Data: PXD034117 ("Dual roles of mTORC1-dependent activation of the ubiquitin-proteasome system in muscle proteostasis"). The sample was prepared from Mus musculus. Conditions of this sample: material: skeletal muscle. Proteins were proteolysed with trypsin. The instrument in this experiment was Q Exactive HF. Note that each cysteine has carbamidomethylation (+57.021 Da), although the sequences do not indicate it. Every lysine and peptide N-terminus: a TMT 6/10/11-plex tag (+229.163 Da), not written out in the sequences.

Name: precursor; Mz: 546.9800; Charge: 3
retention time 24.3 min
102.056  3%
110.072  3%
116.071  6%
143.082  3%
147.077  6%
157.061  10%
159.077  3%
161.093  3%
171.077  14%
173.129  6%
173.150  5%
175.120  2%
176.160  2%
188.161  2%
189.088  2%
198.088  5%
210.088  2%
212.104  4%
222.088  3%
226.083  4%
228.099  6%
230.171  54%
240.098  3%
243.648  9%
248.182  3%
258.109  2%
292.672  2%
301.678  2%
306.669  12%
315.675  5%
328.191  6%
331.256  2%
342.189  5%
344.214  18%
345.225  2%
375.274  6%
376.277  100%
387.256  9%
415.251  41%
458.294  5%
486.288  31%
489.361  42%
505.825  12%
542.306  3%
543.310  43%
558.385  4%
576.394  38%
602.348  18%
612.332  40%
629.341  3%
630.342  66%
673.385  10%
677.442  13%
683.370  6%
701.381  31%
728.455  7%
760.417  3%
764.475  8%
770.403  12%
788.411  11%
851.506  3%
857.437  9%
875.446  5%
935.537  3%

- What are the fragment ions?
  143.08 is internal-AA, 159.08 is internal-SA, 161.09 is internal-ST-CO, 171.08 is internal-ST-H2O, 189.09 is internal-ST, 230.17 is whole tag, 344.21 is b1, 376.28 is y1, 387.26 is a2, 415.25 is b2, 458.29 is a3, 486.29 is b3, 489.36 is y2, 543.31 is b4, 558.39 is y3-H2O, 576.39 is y3, 602.35 is a5, 612.33 is b5-H2O, 630.34 is b5, 673.39 is a6, 677.44 is y4, 683.37 is b6-H2O, 701.38 is b6, 760.42 is a7, 764.48 is y5, 770.40 is b7-H2O, 788.41 is b7, 851.51 is y6, 857.44 is b8-H2O, 875.45 is b8

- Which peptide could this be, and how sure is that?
  NAAGSASSSTSLK - probable, 90%

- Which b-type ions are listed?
  b1, b2, b3, b4, b5, b6, b7 and b8.

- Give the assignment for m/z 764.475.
  The identity of the m/z 764.475 peak is y5: the last 5 residues (STSLK), charge 1+.

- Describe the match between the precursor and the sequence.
  By calculation the m/z is 546.9736, which means an error of +11.7 ppm.